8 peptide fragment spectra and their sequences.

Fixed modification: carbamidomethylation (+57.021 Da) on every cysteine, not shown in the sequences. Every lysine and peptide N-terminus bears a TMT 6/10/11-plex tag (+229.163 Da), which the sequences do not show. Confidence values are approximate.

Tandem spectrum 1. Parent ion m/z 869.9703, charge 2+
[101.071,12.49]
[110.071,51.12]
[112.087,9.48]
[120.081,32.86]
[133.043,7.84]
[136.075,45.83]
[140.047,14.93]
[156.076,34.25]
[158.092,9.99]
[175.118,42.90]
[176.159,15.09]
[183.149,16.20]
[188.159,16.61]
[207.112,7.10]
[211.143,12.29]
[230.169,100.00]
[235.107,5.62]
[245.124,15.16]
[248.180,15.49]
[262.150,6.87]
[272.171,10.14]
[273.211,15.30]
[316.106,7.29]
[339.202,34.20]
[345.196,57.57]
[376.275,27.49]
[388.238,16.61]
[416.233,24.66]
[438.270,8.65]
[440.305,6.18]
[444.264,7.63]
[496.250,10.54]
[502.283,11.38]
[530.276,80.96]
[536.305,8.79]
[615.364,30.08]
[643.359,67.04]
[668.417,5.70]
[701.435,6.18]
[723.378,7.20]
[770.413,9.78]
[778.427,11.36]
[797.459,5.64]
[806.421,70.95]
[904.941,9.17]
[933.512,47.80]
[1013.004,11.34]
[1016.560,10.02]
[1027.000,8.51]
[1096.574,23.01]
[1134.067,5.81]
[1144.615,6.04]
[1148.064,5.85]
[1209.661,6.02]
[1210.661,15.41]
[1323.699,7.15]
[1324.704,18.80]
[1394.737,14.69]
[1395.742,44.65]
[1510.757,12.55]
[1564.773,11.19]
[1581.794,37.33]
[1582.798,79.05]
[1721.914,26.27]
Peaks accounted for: y1 +R at 175.118, y2 +S at 262.150, y4 +SF at 496.250, y6 +QV at 723.378, y8 +PI at 933.512, y9 +Y at 1096.574, y10 +I at 1209.661, y11 +N at 1323.699, y12 +A at 1394.737, b1 +D at 345.196, b2 +A at 416.233, b3 +N at 530.276, b4 +I at 643.359, b5 +Y at 806.421, b7 +PI at 1016.560, b8 +Q at 1144.615, y1-NH3 at 158.092, y2-NH3 at 245.124, a2 at 388.238, a3 at 502.283, a4 at 615.364, a5 at 778.427, int(PI-CO) at 183.149, int(SF-CO) at 207.112, int(PI) at 211.143, int(SF) at 235.107, int(PIQ) at 339.202, int(PIQV) at 438.270, imm. Q at 101.071, imm. R-NH3 at 112.087, imm. F at 120.081, imm. Y at 136.075, whole tag at 230.169
Candidate: DANIYPIQVSFSR (prob. 99%)

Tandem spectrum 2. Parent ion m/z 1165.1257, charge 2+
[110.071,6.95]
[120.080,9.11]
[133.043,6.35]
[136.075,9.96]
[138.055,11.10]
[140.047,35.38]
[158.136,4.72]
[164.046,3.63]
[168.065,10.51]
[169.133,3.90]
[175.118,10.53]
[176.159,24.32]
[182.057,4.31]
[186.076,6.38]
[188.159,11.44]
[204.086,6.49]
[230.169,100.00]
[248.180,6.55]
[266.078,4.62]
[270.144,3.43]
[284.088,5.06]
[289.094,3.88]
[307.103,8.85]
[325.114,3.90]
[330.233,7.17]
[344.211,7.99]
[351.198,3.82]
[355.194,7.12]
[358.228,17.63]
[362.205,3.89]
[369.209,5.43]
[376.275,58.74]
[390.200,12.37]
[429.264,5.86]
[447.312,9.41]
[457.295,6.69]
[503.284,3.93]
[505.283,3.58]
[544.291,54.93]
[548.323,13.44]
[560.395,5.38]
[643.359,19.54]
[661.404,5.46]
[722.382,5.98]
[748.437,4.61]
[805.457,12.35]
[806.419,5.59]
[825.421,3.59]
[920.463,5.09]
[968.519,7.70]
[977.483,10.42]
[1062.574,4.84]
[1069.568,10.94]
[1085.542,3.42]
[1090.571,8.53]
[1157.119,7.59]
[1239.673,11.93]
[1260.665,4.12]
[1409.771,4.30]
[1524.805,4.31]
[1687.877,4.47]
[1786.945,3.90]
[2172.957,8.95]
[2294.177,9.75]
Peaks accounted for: y1 +K at 376.275, y3 +GD at 548.323, y4 +L at 661.404, y5 +S at 748.437, y6 +G at 805.457, y7 +Y at 968.519, y8 +T at 1069.568, y10 +GI at 1239.673, y12 +GI at 1409.771, b1 +Q at 358.228, b2 +A at 429.264, b3 +D at 544.291, b4 +V at 643.359, b5 +Y at 806.419, b6 +N at 920.463, b7 +G at 977.483, b8 +I at 1090.571, b10 +GI at 1260.665, a1 at 330.233, a8 at 1062.574, imm. Y at 136.075, whole tag at 230.169
Candidate: QADVYNGIGITYGSLGDK (prob. 99%)

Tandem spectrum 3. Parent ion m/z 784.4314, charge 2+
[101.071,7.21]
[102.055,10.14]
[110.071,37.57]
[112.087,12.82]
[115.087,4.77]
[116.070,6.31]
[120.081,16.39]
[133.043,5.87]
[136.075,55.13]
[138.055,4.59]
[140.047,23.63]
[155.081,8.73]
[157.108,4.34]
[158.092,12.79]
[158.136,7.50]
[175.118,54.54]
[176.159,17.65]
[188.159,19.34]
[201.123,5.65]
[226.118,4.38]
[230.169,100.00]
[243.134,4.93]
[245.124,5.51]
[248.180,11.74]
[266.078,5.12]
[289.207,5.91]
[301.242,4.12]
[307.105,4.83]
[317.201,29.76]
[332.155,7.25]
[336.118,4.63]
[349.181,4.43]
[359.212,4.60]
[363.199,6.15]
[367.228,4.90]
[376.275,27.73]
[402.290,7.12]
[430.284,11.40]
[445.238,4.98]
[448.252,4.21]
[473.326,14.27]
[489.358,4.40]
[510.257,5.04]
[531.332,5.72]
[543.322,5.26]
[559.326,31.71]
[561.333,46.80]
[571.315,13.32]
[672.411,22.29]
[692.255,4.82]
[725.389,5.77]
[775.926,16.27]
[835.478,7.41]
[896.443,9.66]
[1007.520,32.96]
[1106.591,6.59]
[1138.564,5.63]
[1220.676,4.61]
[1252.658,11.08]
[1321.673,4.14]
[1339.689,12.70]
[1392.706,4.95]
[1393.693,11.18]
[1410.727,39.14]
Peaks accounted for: y1 +R at 175.118, y3 +SS at 349.181, y5 +VL at 561.333, y8 +YGD at 896.443, y10 +EL at 1138.564, b1 +S at 317.201, b2 +L at 430.284, b3 +E at 559.326, b4 +L at 672.411, b5 +Y at 835.478, b7 +GD at 1007.520, b8 +V at 1106.591, y1-H2O at 157.108, y1-NH3 at 158.092, y2-NH3 at 245.124, y3-NH3 at 332.155, y4-NH3 at 445.238, y5-H2O at 543.322, a1 at 289.207, a2 at 402.290, a3 at 531.332, int(LS) at 201.123, int(LE) at 243.134, int(YGD) at 336.118, imm. E at 102.055, imm. R-NH3 at 112.087, imm. Y at 136.075, whole tag at 230.169
Candidate: SLELYGDVLSSR (prob. 99%)

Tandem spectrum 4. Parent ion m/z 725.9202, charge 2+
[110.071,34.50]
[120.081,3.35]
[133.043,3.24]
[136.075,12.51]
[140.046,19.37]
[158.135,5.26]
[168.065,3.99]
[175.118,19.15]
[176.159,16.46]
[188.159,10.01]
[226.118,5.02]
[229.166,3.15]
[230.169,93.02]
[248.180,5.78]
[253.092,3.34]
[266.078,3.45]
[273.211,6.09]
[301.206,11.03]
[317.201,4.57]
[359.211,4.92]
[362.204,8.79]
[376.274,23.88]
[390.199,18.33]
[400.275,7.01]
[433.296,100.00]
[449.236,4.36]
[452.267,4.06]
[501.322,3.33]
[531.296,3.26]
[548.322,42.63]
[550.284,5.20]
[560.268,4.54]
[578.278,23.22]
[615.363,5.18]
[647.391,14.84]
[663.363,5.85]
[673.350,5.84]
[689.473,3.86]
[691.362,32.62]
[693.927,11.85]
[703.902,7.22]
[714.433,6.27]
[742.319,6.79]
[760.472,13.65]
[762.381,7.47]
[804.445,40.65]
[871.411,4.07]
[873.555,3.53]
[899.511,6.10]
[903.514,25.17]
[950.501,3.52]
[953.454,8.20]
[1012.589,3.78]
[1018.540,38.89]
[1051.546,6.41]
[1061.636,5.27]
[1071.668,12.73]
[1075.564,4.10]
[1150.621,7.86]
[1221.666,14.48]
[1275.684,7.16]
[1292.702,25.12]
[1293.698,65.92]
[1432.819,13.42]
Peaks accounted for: y1 +R at 175.118, y8 at 950.501, y9 +T at 1051.546, y10 +V at 1150.621, b1 +A at 301.206, b2 +V at 400.275, b3 +T at 501.322, b4 +N at 615.363, b5 +V at 714.433, b7 +QG at 899.511, b8 +L at 1012.589, a1 at 273.211, imm. Y at 136.075, whole tag at 230.169
Candidate: AVTNVQGLYTR (prob. 90%)

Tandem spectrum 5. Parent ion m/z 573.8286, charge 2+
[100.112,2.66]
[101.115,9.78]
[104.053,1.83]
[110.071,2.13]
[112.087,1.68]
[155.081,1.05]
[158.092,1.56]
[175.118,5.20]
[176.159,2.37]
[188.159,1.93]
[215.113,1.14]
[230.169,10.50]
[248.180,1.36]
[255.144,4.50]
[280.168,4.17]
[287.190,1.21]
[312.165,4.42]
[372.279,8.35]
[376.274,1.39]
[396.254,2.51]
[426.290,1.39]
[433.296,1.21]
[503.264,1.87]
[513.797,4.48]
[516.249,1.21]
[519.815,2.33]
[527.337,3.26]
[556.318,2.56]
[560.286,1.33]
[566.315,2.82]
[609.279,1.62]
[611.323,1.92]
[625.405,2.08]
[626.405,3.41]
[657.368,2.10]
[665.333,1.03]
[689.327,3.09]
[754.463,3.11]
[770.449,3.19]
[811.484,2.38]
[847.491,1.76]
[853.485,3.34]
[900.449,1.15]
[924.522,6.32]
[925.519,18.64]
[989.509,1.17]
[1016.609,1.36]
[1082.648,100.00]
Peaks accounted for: y1 +R at 175.118, y5 at 556.318, y6 +T at 657.368, y7 +I at 770.449, y1-NH3 at 158.092, y2-NH3 at 255.144, y3-NH3 at 312.165, b2-CH4SO at 426.290, b3-CH4SO at 527.337, b4-CH4SO at 626.405, b5-CH4SO at 754.463, b6-CH4SO at 811.484, imm. M at 104.053, imm. R-NH3 at 112.087, whole tag at 230.169
Candidate: M[+15.9949]ITVQGPR (prob. 90%)

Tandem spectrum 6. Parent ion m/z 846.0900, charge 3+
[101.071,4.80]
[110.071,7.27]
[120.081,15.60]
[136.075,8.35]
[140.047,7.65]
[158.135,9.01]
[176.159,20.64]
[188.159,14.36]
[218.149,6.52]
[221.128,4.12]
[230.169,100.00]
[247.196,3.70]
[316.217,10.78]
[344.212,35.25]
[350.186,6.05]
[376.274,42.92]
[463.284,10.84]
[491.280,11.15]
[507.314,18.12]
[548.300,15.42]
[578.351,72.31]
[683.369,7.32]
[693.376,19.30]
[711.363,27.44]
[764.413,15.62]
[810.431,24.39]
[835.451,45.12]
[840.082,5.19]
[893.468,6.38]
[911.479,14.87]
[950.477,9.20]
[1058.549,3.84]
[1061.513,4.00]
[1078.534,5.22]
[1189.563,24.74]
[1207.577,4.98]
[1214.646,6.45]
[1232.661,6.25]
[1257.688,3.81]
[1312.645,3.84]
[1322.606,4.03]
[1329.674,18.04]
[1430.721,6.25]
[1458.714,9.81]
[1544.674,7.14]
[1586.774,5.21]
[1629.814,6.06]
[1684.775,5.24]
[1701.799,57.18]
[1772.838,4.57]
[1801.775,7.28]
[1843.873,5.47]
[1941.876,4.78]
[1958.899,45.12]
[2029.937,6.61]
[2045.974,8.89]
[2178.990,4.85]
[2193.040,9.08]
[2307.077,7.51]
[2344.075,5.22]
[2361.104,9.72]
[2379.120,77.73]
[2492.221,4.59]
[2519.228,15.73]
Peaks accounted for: y1 +K at 376.274, y2 +M at 507.314, y3 +A at 578.351, y4 +D at 693.376, y5 +A at 764.413, y6 +A at 835.451, y7 +D at 950.477, y8 +Q at 1078.534, y9 +E at 1207.577, y10 +D at 1322.606, y16 at 2045.974, y17 +F at 2193.040, b1 +N at 344.212, b2 +F at 491.280, b3 +G at 548.300, b4 +Y at 711.363, b5 +V at 810.431, b6 +T at 911.479, b7 +F at 1058.549, b8 +R at 1214.646, b9 +D at 1329.674, b10 +E at 1458.714, b11 +Q at 1586.774, b12 +D at 1701.799, b13 +A at 1772.838, b14 +A at 1843.873, b15 +D at 1958.899, b16 +A at 2029.937, y8-NH3 at 1061.513, y9-H2O at 1189.563, b6-H2O at 893.468, b9-NH3 at 1312.645, b12-NH3 at 1684.775, b15-NH3 at 1941.876, a1 at 316.217, a2 at 463.284, a4 at 683.369, a10 at 1430.721, precursor-H2O 3+ at 840.082, imm. Q at 101.071, imm. F at 120.081, imm. Y at 136.075, whole tag at 230.169
Candidate: NFGYVTFRDEQDAADAMK (prob. 99%)

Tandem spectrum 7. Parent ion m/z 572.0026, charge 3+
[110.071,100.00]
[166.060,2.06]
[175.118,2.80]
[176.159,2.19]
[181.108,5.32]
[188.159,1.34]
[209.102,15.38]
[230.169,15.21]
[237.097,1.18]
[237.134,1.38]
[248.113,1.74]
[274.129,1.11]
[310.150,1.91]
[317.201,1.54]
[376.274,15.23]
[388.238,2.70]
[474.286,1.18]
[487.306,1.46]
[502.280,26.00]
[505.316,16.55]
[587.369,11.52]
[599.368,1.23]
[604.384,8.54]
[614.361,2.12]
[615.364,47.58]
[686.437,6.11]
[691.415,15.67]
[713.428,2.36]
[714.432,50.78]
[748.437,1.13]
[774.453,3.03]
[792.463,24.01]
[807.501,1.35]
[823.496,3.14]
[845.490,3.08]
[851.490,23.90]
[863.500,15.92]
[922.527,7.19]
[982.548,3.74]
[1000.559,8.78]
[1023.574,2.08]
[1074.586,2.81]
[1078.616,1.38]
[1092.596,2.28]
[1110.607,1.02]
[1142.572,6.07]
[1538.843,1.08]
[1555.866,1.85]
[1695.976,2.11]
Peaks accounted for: y1 +K at 376.274, y2 +E at 505.316, y3 +V at 604.384, y4 +S at 691.415, y5 +T at 792.463, y6 +A at 863.500, y7 +H at 1000.559, b1 +S at 317.201, b2 +A at 388.238, b3 +N at 502.280, b4 +L at 615.364, b5 +V at 714.432, b6 +H at 851.490, b7 +A at 922.527, b8 +T at 1023.574, b9 +S at 1110.607, y2-H2O at 487.306, y5-H2O at 774.453, y6-H2O at 845.490, y7-H2O at 982.548, b9-H2O at 1092.596, a3 at 474.286, a4 at 587.369, a5 at 686.437, a6 at 823.496, int(HA-CO) at 181.108, int(HA) at 209.102, int(VH) at 237.134, int(HAT) at 310.150, imm. H at 110.071, whole tag at 230.169
Candidate: SANLVHATSVEK (prob. 99%)

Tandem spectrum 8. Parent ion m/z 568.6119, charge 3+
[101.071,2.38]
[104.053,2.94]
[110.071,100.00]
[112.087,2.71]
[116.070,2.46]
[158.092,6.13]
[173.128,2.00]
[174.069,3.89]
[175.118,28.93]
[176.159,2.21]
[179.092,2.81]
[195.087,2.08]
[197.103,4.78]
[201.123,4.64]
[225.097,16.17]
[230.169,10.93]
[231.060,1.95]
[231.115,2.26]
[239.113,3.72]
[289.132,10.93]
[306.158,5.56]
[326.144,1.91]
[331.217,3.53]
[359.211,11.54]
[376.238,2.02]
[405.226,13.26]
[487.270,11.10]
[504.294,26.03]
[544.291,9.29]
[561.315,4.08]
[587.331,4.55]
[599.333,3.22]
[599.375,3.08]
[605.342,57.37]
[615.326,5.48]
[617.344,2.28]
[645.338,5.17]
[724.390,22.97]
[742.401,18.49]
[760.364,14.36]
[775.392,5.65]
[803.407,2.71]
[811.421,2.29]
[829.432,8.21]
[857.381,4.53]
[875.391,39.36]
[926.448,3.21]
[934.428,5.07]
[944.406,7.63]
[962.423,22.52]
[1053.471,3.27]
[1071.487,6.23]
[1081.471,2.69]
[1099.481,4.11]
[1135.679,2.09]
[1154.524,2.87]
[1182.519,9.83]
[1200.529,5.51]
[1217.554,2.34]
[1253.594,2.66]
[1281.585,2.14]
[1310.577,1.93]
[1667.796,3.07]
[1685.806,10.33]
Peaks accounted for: y1 +R at 175.118, y2 +M at 306.158, y3 +V at 405.226, y4 +V at 504.294, y5 +T at 605.342, y6 +H at 742.401, y7 +S at 829.432, y11 at 1217.554, b1 +E at 359.211, b2 +Q at 487.270, b3 +G at 544.291, b4 +T at 645.338, b5 +D at 760.364, b6 +D at 875.391, b7 +S at 962.423, b8 +H at 1099.481, b9 +T at 1200.529, y1-NH3 at 158.092, y2-NH3 at 289.132, y5-H2O at 587.331, y6-H2O at 724.390, y7-H2O at 811.421, y8-H2O at 926.448, b6-H2O at 857.381, b7-H2O at 944.406, b8-H2O at 1081.471, b9-H2O at 1182.519, b10-H2O at 1281.585, a1 at 331.217, a4 at 617.344, a7 at 934.428, a8 at 1071.487, int(TV-CO) at 173.128, int(SH-CO) at 197.103, int(TV) at 201.123, int(SH) at 225.097, int(DD) at 231.060, int(VM) at 231.115, int(HT) at 239.113, int(SHT) at 326.144, imm. Q at 101.071, imm. M at 104.053, imm. H at 110.071, imm. R-NH3 at 112.087, whole tag at 230.169
Candidate: EQGTDDSHTVVMR (prob. 99%)

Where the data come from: Organism(s): Nematostella vectensis. Digestion protease: trypsin. Acquired on Q Exactive.